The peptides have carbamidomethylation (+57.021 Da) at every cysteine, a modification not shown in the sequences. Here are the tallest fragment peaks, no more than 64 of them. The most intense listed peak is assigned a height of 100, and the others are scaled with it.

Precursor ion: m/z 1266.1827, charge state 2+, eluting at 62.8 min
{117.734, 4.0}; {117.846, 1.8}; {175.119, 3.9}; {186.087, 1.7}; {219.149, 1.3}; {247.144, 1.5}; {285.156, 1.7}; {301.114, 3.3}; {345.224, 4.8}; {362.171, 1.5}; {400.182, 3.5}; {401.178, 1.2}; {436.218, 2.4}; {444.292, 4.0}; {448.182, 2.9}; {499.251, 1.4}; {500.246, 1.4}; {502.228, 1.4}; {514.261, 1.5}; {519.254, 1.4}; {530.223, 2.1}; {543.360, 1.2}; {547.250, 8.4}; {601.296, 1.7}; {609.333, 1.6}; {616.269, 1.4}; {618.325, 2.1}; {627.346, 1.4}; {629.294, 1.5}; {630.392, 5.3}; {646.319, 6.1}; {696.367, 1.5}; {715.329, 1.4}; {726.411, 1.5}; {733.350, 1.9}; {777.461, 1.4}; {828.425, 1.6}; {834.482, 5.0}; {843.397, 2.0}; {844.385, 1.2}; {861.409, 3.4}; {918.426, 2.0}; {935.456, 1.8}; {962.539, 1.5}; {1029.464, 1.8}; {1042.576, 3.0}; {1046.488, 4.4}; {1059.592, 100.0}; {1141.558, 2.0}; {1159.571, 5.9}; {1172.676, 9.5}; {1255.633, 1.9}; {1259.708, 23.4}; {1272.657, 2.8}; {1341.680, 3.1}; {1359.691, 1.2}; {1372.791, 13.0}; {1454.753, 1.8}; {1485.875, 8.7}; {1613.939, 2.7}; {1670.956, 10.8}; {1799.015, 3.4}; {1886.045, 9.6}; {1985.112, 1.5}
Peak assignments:
  175.119 y(1)+
  345.224 y(2)+
  444.292 y(3)+
  543.360 y(4)+
  630.392 y(5)+
  777.461 y(6)+
  834.482 y(7)+
  962.539 y(8)+
  1059.592 y(9)+
  1172.676 y(10)+
  1259.708 y(11)+
  1372.791 y(12)+
  1485.875 y(13)+
  1613.939 y(14)+
  1670.956 y(15)+
  1799.015 y(16)+
  1886.045 y(17)+
  1985.112 y(18)+
  247.144 b(2)+
  362.171 b(3)+
  547.250 b(5)+
  646.319 b(6)+
  733.350 b(7)+
  861.409 b(8)+
  918.426 b(9)+
  1046.488 b(10)+
  1159.571 b(11)+
  1272.657 b(12)+
  1359.691 b(13)+
  401.178 b(4)-H2O+
  530.223 b(5)-NH3+
  629.294 b(6)-NH3+
  843.397 b(8)-H2O+
  844.385 b(8)-NH3+
  1029.464 b(10)-NH3+
  1141.558 b(11)-H2O+
  1255.633 b(12)-NH3+
  1341.680 b(13)-H2O+
  1454.753 b(14)-H2O+
  219.149 a(2)+
  519.254 a(5)+
  618.325 a(6)+
  186.087 int GQ
  285.156 int GQV
  301.114 int DGQ
  400.182 int DGQV
  448.182 int FDGQ
Match: VFDGQVSQGQLLSIPQGFSVVK(+42.01)R (90%)
PTMs: acetylation on K22; Formula: C114H183N31O34; Mass error: -1.4 ppm; Intensity explained: 90%; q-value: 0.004; Precursor neutral mass: 2530.351 Da

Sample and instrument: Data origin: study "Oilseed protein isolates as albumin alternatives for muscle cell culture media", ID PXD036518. Experimental condition: organism: Brassica napus; material: rapeseed protein isolate; extract: alkaline extraction, acid precipitation, soluble at pH 7.2, ultrafiltration 3 kDa. The protease used was trypsin. MS/MS on Orbitrap Exploris 480, fragmentation by HCD.